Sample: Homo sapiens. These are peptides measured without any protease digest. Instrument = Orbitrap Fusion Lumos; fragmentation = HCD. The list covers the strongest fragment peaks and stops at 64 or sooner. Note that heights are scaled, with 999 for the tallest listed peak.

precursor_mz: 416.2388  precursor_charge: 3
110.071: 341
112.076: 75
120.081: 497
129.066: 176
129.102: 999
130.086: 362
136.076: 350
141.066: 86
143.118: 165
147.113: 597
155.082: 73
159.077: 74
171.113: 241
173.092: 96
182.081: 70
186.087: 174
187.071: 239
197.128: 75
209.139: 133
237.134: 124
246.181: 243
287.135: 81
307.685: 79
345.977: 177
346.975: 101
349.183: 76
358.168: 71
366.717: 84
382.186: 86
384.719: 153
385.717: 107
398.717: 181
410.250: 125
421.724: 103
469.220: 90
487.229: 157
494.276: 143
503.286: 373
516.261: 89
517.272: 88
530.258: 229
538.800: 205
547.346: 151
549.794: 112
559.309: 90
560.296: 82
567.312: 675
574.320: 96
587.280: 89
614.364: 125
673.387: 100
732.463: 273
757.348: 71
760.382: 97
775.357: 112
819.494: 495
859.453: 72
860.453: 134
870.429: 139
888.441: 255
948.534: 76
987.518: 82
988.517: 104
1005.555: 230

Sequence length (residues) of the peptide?
13 amino acid residues.

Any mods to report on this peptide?
Negative.

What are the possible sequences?
LGAGESGKSTIVK
Certainty: secure

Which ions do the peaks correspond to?
y(1) = 147.113 | y(2) = 246.181 | y(5) = 547.346 | y(7) = 732.463 | y(8) = 819.494 | y(8)^2 = 410.250 | y(9) = 948.534 | y(10) = 1005.555 | y(10)^2 = 503.286 | y(11)^2 = 538.800 | y(12)^2 = 567.312 | b(2) = 171.113 | b(10) = 888.441 | y(1)-18 = 129.102 | y(1)-17 = 130.086 | y(10)-18^2 = 494.276 | b(10)-18 = 870.429 | a(2) = 143.118 | a(10) = 860.453 | internal-GA = 129.066 | internal-GE-28 = 159.077 | internal-GAG = 186.087 | internal-GE = 187.071